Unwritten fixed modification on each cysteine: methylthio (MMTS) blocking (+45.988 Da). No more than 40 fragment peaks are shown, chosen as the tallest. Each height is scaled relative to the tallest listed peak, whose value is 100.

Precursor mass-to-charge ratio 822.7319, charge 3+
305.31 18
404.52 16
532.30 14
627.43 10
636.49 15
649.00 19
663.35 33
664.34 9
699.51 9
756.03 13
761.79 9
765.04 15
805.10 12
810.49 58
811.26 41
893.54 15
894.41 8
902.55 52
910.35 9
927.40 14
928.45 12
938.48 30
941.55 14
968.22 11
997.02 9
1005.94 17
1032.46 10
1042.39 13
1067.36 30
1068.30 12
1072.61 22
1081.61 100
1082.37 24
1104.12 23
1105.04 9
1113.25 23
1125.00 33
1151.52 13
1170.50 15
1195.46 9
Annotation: 305.31 (y3+ +SAK); 532.30 (y5+ +QV); 663.35 (y6+ +M); 810.49 (y7+ +F); 938.48 (y8+ +Q); 1067.36 (y9+ +E); 1195.46 (y10+ +Q); 649.00 (y11++ +T); 941.55 (y16++); 1005.94 (y17++ +E); 1113.25 (y19++ +TI); 699.51 (b6+); 927.40 (b8+ +DL); 1042.39 (b9+ +D); 1170.50 (b10+ +Q); 636.49 (b11++ +T); 765.04 (b13++ +QE); 902.55 (b15++ +QF); 968.22 (b16++ +M); 1032.46 (b17++ +Q); 1081.61 (b18++ +V); 1125.00 (b19++ +S); 997.02 (y17-H2O++); 1104.12 (y19-H2O++); 910.35 (b8-NH3+); 627.43 (b11-H2O++); 756.03 (b13-H2O++); 893.54 (b15-H2O++); 1072.61 (b18-H2O++); 1151.52 (b20-H2O++); 664.34 (y6+ isotope); 1068.30 (y9+ isotope)
Assignment: IQTIENDLDQTQEQFMQVSAK, 99%
Mods: none | Chemical formula: C104H168N28O39S | Theoretical neutral mass: 2465.1744 Da | Precursor neutral mass: 2465.174 Da

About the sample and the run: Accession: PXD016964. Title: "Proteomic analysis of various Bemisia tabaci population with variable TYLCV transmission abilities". Biological source: Bemisia tabaci. The sample: material: whole adult insects; medium: cotton seedlings. Protease: trypsin. Spectrometer: LTQ Orbitrap Velos. Fragment masses are of low resolution, good to about 0.5 m/z.